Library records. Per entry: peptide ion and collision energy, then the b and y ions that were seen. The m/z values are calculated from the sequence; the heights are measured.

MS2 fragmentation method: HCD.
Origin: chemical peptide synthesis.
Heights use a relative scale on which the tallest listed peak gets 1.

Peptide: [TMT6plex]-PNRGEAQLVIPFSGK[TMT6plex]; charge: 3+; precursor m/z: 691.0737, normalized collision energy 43
[299.187]=0.03 (b3^2+), [376.276]=0.30 (y1), [392.219]=0.17 (b5^2+), [427.738]=0.10 (b6^2+), [433.297]=0.25 (y2), [441.266]=0.05 (b2), [491.767]=1.00 (b7^2+), [520.329]=0.50 (y3)
[548.309]=0.22 (b8^2+), [597.367]=0.05 (b3), [597.843]=0.05 (b9^2+), [654.388]=0.01 (b4), [667.398]=0.31 (y4), [764.450]=0.39 (y5), [783.431]=0.11 (b5), [854.468]=0.16 (b6)
[877.534]=0.03 (y6), [982.527]=0.33 (b7), [1095.611]=0.14 (b8), [1194.679]=0.05 (b9)

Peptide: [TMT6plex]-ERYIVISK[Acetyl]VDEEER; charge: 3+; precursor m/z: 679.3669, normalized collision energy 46
[175.119]=1.00 (y1), [258.161]=0.55 (b2^2+), [304.162]=0.57 (y2), [339.692]=0.22 (b3^2+), [359.213]=0.15 (b1), [396.234]=0.23 (b4^2+), [433.204]=0.23 (y3), [445.768]=0.18 (b5^2+)
[502.311]=0.15 (b6^2+), [515.314]=0.21 (b2), [545.827]=0.09 (b7^2+), [562.247]=0.53 (y4), [630.879]=0.07 (b8^2+), [677.274]=0.18 (y5), [678.377]=0.14 (b3), [737.927]=0.05 (b10^2+)
[791.461]=0.19 (b4), [890.530]=0.16 (b5), [1033.480]=0.14 (y8), [1090.646]=0.11 (b7), [1245.632]=0.05 (y10)

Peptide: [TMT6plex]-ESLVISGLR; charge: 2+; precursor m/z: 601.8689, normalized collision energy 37
[175.119]=0.79 (y1), [345.224]=0.08 (y3), [359.213]=0.33 (b1), [432.257]=0.12 (y4), [446.245]=0.25 (b2), [545.341]=0.12 (y5), [559.329]=0.67 (b3), [644.409]=0.12 (y6)
[658.397]=1.00 (b4), [757.493]=0.12 (y7), [771.481]=0.33 (b5), [844.525]=0.42 (y8), [858.513]=0.17 (b6), [915.535]=0.29 (b7), [1028.619]=0.17 (b8)

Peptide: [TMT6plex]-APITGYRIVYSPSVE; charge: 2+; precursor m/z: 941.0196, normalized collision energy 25
[148.060]=0.01 (y1), [247.129]=0.03 (y2), [301.207]=1.00 (b1), [398.260]=0.02 (b2), [431.214]=0.26 (y4), [494.793]=0.02 (b7^2+), [511.344]=0.07 (b3), [518.246]=0.09 (y5)
[551.335]=0.01 (b8^2+), [600.869]=0.04 (b9^2+), [612.392]=0.04 (b4), [669.413]=0.01 (b5), [681.309]=0.02 (y6), [682.400]=0.06 (b10^2+), [725.916]=0.13 (b11^2+), [774.443]=0.01 (b12^2+)
[790.920]=0.03 (y14^2+), [817.959]=0.11 (b13^2+), [832.477]=0.02 (b6), [867.493]=0.27 (b14^2+), [1269.647]=0.02 (y11), [1363.794]=0.01 (b10), [1370.695]=0.01 (y12), [1450.826]=0.02 (b11)

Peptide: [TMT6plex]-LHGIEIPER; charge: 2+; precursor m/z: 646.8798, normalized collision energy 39
[175.119]=1.00 (y1), [304.162]=0.03 (y2), [325.713]=0.09 (b4^2+), [343.254]=0.74 (b1), [390.234]=0.38 (b5^2+), [401.214]=0.46 (y3), [446.776]=0.03 (b6^2+), [475.756]=0.14 (y8^2+)
[480.313]=0.27 (b2), [495.303]=0.02 (b7^2+), [514.298]=0.58 (y4), [537.335]=0.31 (b3), [643.341]=0.10 (y5), [650.419]=0.19 (b4), [756.425]=0.07 (y6), [779.461]=0.52 (b5)
[813.446]=0.36 (y7), [892.545]=0.14 (b6), [950.505]=0.36 (y8)

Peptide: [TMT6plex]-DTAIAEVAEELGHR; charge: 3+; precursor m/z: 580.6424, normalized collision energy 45
[175.119]=0.37 (y1), [312.178]=0.05 (y2), [345.197]=0.12 (b1), [369.199]=0.16 (y3), [446.245]=0.28 (b2), [482.283]=0.23 (y4), [517.282]=1.00 (b3), [520.262]=0.02 (y9^2+)
[611.326]=0.20 (y5), [612.323]=0.06 (y11^2+), [630.366]=0.71 (b4), [701.403]=0.54 (b5), [740.369]=0.17 (y6), [811.406]=0.32 (y7), [830.446]=0.44 (b6), [910.474]=0.08 (y8)
[929.514]=0.02 (b7), [1039.517]=0.03 (y9), [1110.554]=0.03 (y10)

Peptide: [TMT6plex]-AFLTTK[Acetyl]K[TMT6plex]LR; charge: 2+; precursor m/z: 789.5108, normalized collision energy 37
[175.119]=0.48 (y1), [288.203]=0.06 (y2), [301.207]=1.00 (b1), [408.287]=0.06 (y4^2+), [448.276]=0.67 (b2), [561.360]=0.43 (b3), [639.411]=0.11 (y8^2+), [645.461]=0.08 (y3)
[645.913]=0.24 (b7^2+), [662.407]=0.23 (b4), [702.455]=0.26 (b8^2+), [916.614]=0.20 (y5), [933.561]=0.12 (b6), [1017.662]=0.37 (y6), [1130.746]=0.34 (y7), [1277.814]=0.45 (y8)
[1290.819]=0.07 (b7)

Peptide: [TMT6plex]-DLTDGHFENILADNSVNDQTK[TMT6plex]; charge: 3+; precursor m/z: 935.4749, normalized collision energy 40
[345.197]=0.22 (b1), [376.276]=0.44 (y1), [434.722]=0.79 (b6^2+), [458.281]=0.08 (b2), [477.323]=0.21 (y2), [508.256]=0.21 (b7^2+), [559.329]=0.08 (b3), [572.777]=0.42 (b8^2+)
[605.382]=0.26 (y3), [629.799]=0.51 (b9^2+), [674.356]=0.55 (b4), [686.341]=0.13 (b10^2+), [720.409]=0.12 (y4), [731.377]=1.00 (b5), [834.452]=0.21 (y5), [868.436]=0.30 (b6)
[933.520]=0.07 (y6), [1015.505]=0.05 (b7), [1020.552]=0.06 (y7), [1134.595]=0.08 (y8), [1144.547]=0.04 (b8), [1249.622]=0.05 (y9), [1258.590]=0.07 (b9), [1320.659]=0.07 (y10)

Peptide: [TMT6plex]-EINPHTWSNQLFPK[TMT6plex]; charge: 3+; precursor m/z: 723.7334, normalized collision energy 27
[237.168]=0.01 (y2^2+), [359.213]=0.02 (b1), [376.276]=0.11 (y1), [410.729]=0.15 (b5^2+), [461.253]=0.37 (b6^2+), [473.328]=1.00 (y2), [554.293]=0.13 (b7^2+), [586.340]=0.13 (b3)
[597.809]=0.14 (b8^2+), [620.397]=0.50 (y3), [624.851]=0.01 (y8^2+), [654.830]=0.18 (b9^2+), [675.374]=0.03 (y9^2+), [683.393]=0.02 (b4), [718.860]=0.74 (b10^2+), [733.481]=0.25 (y4)
[775.402]=0.60 (b11^2+), [792.430]=0.04 (y11^2+), [820.451]=0.10 (b5), [848.936]=0.30 (b12^2+), [849.452]=0.26 (y12^2+), [861.540]=0.05 (y5), [921.499]=0.04 (b6), [975.582]=0.06 (y6)
[1062.615]=0.09 (y7), [1248.694]=0.04 (y8), [1349.741]=0.02 (y9)

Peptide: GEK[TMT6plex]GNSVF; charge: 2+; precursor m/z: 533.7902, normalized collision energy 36
[166.086]=0.56 (y1), [187.071]=0.23 (b2), [265.155]=0.23 (y2), [401.716]=0.20 (b6^2+), [544.329]=1.00 (b3), [601.351]=0.53 (b4), [715.394]=0.95 (b5), [802.426]=0.85 (b6)
[880.509]=0.10 (y6), [901.494]=0.12 (b7)

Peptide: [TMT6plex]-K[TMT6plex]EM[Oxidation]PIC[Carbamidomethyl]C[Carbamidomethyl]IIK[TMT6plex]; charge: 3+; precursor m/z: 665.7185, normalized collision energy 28
[294.218]=0.06 (b1^2+), [358.739]=0.41 (b2^2+), [376.276]=0.56 (y1), [381.741]=0.04 (y4^2+), [432.257]=0.47 (b3^2+), [461.756]=0.13 (y5^2+), [480.783]=0.10 (b4^2+), [489.360]=0.77 (y2)
[537.325]=1.00 (b5^2+), [566.825]=0.24 (y7^2+), [587.428]=0.04 (b1), [602.444]=0.30 (y3), [617.340]=0.40 (b6^2+), [697.356]=0.37 (b7^2+), [716.471]=0.06 (b2), [753.898]=0.34 (b8^2+)
[762.474]=0.35 (y4), [810.440]=0.14 (b9^2+), [863.506]=0.07 (b3), [922.505]=0.50 (y5), [1073.643]=0.04 (b5), [1132.642]=0.12 (y7)